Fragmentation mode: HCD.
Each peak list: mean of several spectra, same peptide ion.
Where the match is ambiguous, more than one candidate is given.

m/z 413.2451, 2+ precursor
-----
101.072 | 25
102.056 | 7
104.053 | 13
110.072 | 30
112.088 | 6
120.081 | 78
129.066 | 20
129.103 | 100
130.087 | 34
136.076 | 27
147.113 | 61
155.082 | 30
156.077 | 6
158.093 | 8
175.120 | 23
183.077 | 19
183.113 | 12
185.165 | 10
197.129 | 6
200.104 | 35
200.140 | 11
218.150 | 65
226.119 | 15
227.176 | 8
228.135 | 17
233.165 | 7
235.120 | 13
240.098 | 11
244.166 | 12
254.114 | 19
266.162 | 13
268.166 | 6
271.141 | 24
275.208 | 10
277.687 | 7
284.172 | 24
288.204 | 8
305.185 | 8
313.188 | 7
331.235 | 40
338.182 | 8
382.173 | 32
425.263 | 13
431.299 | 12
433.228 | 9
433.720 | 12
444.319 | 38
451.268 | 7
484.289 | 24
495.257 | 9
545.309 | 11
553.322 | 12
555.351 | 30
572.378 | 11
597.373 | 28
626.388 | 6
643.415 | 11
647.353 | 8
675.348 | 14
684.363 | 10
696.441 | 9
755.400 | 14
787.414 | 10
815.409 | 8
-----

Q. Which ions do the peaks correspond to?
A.
147.113,y1 +K
218.150,y2 +A
331.235,y3 +L
444.319,y4 +I
572.378,y5 +Q
643.415,y6 +A
183.077,b2 +E(pyro)A
254.114,b3 +A
382.173,b4 +Q
495.257,b5 +I
129.103,y1-H2O
130.087,y1-NH3
200.140,y2-H2O
555.351,y5-NH3
626.388,y6-NH3
155.082,a2
226.119,a3
271.141,int AAQ
313.188,int AQI
101.072,immonium Q

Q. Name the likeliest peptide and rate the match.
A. E(pyro)AAQILAK
Reliability: 99%
Alternative assignments: none found

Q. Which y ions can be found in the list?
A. y1, y2, y3, y4, y5 and y6.

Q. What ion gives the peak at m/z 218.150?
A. m/z 218.150 corresponds to y2, i.e. the last 2 residues (AK), charge 1+.

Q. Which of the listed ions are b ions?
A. b2, b3, b4 and b5.